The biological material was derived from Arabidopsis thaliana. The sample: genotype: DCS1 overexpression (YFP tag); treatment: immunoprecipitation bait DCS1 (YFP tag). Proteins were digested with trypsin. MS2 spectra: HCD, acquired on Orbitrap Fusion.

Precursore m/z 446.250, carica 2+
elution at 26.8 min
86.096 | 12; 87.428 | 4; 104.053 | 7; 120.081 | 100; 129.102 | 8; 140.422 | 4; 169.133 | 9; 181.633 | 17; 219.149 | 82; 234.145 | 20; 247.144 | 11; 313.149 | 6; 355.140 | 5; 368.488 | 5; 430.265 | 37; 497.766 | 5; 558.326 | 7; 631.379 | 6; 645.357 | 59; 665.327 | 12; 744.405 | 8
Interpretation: FVSGAPVSK
Confidence: 98%
Theoretical neutral mass: 890.4862 Da
Share of listed intensity explained: 78%
Bonds covered: 4 of 8
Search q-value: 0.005
Precursor neutral mass: 890.485 Da
Peak annotations: 120.08 imm(F) | 129.10 y1-H2O | 219.15 a2 | 234.15 y2 | 247.14 b2 | 313.15 int. SGAP | 430.27 y4 | 558.33 y6 | 645.36 y7